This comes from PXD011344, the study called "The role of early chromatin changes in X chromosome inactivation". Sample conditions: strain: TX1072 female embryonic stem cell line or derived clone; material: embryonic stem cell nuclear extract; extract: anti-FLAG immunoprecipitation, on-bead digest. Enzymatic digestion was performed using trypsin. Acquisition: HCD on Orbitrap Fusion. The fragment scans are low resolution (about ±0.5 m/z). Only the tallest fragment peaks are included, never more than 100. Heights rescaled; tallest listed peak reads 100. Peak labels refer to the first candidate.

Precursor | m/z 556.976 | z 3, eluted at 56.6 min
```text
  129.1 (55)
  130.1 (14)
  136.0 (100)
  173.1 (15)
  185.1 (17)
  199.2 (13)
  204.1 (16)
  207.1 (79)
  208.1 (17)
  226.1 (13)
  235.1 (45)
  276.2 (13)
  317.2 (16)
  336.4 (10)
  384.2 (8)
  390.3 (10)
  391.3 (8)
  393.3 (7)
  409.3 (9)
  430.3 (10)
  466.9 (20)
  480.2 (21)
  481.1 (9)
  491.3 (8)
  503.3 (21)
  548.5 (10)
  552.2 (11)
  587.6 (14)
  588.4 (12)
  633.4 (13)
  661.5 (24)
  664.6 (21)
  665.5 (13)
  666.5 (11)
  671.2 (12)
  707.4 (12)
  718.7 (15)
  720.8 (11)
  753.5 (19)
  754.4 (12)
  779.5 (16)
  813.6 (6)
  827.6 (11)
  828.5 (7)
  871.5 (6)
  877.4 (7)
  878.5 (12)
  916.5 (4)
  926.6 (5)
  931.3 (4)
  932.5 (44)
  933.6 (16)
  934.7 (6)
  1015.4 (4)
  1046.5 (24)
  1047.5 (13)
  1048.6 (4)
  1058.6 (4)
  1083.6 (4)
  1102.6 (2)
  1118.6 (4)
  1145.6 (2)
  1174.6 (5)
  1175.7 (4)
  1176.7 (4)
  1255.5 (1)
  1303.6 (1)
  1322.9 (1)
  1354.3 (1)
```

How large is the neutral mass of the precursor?
The calculation (m/z − 1.00728) × 3 returns 1667.906 Da.

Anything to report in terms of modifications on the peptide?
No.

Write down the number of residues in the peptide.
Its length is 14 residues.

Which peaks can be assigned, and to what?
y1-H2O	129.1
immonium Y	136.0
y2	204.1
a2	207.1
b2	235.1
y3	317.2
y4	430.3
y8(2+)	466.9
y10(2+)	587.6
y11(2+)	661.5
y6	707.4
y8	932.5
y8 isotope	933.6
y9	1046.5
y9 isotope	1047.5
b9-H2O	1058.6
y10	1174.6
y10 isotope	1175.7

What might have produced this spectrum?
{"YALFKNPQNYLLGK": "very strong, 99%"}

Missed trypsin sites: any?
Missed cleavage count: 1; located after K5.